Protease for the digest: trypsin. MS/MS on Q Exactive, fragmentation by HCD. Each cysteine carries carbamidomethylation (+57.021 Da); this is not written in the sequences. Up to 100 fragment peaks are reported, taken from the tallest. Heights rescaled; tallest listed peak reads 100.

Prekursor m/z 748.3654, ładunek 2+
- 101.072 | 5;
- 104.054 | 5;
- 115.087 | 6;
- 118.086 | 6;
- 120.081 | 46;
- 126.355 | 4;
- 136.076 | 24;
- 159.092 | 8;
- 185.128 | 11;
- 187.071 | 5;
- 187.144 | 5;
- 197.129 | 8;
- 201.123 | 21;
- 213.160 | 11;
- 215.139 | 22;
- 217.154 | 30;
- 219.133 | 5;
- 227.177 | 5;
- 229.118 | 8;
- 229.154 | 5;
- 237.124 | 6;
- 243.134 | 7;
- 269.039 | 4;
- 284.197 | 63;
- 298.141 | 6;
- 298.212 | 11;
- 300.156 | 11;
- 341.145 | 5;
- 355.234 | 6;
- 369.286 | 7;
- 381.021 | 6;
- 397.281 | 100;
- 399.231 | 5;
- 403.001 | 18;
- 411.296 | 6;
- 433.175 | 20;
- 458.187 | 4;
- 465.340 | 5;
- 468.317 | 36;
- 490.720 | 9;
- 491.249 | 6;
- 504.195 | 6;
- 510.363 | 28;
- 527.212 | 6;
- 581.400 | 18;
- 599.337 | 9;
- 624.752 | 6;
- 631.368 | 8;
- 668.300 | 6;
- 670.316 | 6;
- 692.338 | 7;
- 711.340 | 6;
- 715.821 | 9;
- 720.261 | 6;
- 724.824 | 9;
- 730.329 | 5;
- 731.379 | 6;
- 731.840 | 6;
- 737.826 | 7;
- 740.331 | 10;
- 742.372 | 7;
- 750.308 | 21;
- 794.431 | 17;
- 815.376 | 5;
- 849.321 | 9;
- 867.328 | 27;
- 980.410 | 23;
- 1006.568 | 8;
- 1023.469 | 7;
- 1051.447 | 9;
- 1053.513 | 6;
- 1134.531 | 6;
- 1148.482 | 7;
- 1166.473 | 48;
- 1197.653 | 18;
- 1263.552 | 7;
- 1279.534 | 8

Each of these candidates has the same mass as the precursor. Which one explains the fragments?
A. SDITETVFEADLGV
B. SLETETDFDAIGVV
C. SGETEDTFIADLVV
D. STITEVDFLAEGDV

Option C.

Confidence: 99%
Annotation:
118.086 → y1
120.081 → immonium F
217.154 → y2
720.261 → b7
849.321 → b8-H2O
867.328 → b8
980.410 → b9
1051.447 → b10
1166.473 → b11